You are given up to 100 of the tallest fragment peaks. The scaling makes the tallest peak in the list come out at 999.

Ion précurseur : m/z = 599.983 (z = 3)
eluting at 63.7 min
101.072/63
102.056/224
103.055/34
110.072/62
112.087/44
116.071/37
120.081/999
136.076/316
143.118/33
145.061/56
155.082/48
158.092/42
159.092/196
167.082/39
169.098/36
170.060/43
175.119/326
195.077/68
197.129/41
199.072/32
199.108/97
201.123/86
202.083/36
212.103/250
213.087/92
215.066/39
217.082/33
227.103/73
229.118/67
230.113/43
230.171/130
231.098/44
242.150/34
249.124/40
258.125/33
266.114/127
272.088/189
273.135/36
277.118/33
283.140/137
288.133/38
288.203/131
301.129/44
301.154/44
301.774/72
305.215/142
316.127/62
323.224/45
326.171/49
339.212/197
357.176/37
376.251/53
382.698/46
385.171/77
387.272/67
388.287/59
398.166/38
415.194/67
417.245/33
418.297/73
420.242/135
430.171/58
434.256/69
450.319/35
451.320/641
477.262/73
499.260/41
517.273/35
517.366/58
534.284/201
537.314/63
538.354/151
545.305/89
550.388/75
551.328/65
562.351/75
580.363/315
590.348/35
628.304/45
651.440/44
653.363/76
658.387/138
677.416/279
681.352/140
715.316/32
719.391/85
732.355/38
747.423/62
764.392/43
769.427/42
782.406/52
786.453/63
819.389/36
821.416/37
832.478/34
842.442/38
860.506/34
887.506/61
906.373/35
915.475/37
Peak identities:
  101.07 Q immonium
  102.06 E immonium
  112.09 R-17 immonium
  120.08 F immonium
  158.09 y1-17
  175.12 y1
  288.20 y2
  305.22 cleaved tag
  417.25 y3
  420.24 b1
  477.26 b2
  534.28 b3
  545.31 y4
  653.36 a4
  658.39 y5
  681.35 b4
  764.39 b5-18
  769.43 y6-17
  782.41 b5
  786.45 y6
First choice: [+304.2071]-DGGFTETQLQELR 99%
Modified residues: a TMTpro tag on the N-terminus | Formula: C71[13C]7H125N19[15N]2O27 | Theoretical neutral mass: 1796.9229 Da | Share of listed intensity explained: 33% | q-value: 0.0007 | Precursor neutral mass: 1796.927 Da | Residues whose order the peaks leave open: E6-T7

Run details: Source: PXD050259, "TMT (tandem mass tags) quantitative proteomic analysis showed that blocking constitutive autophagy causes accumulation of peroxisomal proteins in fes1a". The sample was prepared from Arabidopsis thaliana. Recorded for this sample: material: seedlings; medium: MS solid medium. Proteolytic enzyme: trypsin. Spectra were recorded on Q Exactive HF using HCD fragmentation.